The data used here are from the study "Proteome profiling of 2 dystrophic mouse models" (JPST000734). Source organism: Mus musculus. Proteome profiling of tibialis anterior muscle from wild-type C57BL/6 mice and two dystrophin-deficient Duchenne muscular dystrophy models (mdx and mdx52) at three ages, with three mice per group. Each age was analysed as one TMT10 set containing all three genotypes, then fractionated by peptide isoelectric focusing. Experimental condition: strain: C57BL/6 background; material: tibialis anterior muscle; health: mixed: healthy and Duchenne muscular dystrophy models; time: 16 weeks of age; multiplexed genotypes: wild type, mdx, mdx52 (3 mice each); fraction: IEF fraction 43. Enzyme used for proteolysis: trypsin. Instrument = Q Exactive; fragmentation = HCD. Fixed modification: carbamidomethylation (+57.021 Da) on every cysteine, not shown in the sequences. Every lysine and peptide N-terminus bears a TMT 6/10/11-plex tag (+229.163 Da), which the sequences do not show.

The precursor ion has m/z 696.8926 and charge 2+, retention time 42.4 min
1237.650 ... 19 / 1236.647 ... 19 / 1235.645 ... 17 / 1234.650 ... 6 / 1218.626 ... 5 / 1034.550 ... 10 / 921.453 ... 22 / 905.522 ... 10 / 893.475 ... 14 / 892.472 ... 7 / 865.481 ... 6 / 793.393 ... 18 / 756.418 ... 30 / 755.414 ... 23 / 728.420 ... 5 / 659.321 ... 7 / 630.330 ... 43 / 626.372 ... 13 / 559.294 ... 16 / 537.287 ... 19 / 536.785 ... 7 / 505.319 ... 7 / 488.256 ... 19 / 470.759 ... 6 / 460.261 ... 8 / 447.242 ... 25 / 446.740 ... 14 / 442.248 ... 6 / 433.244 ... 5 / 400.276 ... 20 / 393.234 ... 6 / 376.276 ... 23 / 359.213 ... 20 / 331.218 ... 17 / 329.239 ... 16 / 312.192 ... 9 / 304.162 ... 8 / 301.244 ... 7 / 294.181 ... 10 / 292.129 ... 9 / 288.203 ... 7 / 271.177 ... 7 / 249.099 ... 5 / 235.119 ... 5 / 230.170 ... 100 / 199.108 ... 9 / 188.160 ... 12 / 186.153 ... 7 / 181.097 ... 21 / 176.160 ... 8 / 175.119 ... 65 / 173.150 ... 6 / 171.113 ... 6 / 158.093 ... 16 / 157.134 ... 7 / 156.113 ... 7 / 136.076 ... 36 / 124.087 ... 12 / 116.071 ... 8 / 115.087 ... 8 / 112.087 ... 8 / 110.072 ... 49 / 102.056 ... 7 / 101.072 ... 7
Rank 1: EEAAYQLALR (99%)
Modifications: only the fixed ones; Error: +6.8 ppm; Species: Mus musculus; Observed mass: 1391.771 Da
Annotation:
175.119,y1 +R
288.203,y2 +L
905.522,y8
359.213,b1 +E
488.256,b2 +E
559.294,b3 +A
630.330,b4 +A
793.393,b5 +Y
921.453,b6 +Q
158.093,y1-NH3
271.177,y2-NH3
331.218,a1
460.261,a2
101.072,Q immonium
102.056,E immonium
112.087,R-NH3 immonium
136.076,Y immonium
230.170,cleaved tag